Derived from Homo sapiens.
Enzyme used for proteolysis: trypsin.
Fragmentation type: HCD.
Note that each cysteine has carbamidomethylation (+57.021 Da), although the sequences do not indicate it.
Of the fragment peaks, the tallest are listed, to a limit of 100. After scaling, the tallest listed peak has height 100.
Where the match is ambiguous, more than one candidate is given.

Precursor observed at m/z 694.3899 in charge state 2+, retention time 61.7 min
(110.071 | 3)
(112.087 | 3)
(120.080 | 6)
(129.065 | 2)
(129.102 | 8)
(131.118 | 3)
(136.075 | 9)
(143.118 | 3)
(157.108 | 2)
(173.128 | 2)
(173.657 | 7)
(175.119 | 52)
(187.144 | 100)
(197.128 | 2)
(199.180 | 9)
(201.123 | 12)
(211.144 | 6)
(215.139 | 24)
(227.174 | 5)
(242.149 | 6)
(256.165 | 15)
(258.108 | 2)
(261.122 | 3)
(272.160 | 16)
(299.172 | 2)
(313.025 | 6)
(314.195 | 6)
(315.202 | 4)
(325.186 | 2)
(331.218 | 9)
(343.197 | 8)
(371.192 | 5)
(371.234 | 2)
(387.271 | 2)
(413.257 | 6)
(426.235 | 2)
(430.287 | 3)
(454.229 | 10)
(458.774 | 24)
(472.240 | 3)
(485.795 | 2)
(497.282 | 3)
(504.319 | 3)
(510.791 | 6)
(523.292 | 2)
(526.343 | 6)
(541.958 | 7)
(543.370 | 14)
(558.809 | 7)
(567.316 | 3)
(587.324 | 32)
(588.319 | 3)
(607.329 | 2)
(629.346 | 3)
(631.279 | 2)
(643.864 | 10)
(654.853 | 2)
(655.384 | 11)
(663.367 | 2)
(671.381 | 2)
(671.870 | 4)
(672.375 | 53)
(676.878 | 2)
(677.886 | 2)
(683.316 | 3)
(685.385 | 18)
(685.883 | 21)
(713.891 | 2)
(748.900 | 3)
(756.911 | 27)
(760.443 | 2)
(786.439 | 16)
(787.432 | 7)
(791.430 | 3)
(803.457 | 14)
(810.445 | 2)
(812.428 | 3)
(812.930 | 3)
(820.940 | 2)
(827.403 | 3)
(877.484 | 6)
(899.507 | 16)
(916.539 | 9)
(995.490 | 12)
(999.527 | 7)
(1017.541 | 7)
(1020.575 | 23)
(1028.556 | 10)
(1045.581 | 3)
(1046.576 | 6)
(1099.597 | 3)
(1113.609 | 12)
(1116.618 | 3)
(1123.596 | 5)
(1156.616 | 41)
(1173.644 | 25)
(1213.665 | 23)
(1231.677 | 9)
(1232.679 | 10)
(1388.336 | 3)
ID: TIGAELMELVRR 99%
Explained intensity: 62%
Protein: NCK-interacting protein with SH3 domain (NCKIPSD, Q9NZQ3)
Residues: 311-322
Measured neutral mass: 1386.765 Da
Assigned peaks: 175.119 (y1+), 331.218 (y2+), 430.287 (y3+), 543.370 (y4+), 803.457 (y6+), 916.539 (y7+), 458.774 (y7++), 1045.581 (y8+), 523.292 (y8++), 1116.618 (y9+), 558.809 (y9++), 1173.644 (y10+), 587.324 (y10++), 643.864 (y11++), 215.139 (b2+), 272.160 (b3+), 343.197 (b4+), 472.240 (b5+), 1213.665 (b11+), 607.329 (b11++), 157.108 (y1-H2O+), 314.195 (y2-NH3+), 413.257 (y3-NH3+), 526.343 (y4-NH3+), 655.384 (y5-NH3+), 786.439 (y6-NH3+), 899.507 (y7-NH3+), 1028.556 (y8-NH3+), 1099.597 (y9-NH3+), 1156.616 (y10-NH3+), 197.128 (b2-H2O+), 325.186 (b4-H2O+), 454.229 (b5-H2O+), 567.316 (b6-H2O+), 827.403 (b8-H2O+), 187.144 (a2+), 315.202 (a4+), 685.385 (parent-H2O++), 685.883 (parent-NH3++), 129.065 (GA internal), 242.149 (IGA internal), 258.108 (GAE internal), 371.192 (IGAE internal), 112.087 (imm(R-NH3))